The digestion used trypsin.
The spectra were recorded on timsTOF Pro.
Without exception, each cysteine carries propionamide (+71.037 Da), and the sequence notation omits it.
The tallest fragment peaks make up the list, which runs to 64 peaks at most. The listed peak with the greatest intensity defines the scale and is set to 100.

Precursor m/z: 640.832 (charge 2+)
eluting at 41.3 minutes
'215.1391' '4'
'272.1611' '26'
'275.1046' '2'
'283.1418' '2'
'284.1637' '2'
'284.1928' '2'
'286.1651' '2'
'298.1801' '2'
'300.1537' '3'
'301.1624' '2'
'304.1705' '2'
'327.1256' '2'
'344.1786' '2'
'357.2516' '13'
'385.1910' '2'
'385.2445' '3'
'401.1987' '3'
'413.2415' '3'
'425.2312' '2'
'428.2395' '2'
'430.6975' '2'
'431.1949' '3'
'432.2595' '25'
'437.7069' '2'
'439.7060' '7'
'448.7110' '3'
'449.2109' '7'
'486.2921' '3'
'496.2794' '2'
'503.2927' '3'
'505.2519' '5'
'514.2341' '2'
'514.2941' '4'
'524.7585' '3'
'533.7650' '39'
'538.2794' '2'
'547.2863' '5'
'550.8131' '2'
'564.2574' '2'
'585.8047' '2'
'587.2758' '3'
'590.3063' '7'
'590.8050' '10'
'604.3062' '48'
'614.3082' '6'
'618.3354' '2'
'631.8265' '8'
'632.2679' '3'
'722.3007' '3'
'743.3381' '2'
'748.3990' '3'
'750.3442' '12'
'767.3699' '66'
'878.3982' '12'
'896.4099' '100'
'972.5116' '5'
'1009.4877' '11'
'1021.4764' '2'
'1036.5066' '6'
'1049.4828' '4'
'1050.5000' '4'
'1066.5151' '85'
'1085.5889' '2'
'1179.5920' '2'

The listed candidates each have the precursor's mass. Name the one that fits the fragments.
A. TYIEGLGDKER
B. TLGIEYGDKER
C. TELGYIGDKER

The peptide is TLGIEYGDKER (B). Number of matched b and y ions: 6 for A, 16 for B and 8 for C.

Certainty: 0.99
Annotated peaks: 432.2595 [y3+] | 547.2863 [y4+] | 604.3062 [y5+] | 767.3699 [y6+] | 896.4099 [y7+] | 448.7110 [y7++] | 1009.4877 [y8+] | 505.2519 [y8++] | 1066.5151 [y9+] | 533.7650 [y9++] | 1179.5920 [y10+] | 590.3063 [y10++] | 215.1391 [b2+] | 272.1611 [b3+] | 385.2445 [b4+] | 514.2941 [b5+] | 587.2758 [y5-NH3+] | 750.3442 [y6-NH3+] | 878.3982 [y7-H2O+] | 439.7060 [y7-H2O++] | 1049.4828 [y9-NH3+] | 524.7585 [y9-H2O++] | 496.2794 [b5-H2O+] | 357.2516 [a4+] | 486.2921 [a5+] | 631.8265 [parent-H2O++] | 300.1537 [GIE internal] | 413.2415 [LGIE internal] | 590.8050 [y10++ iso1]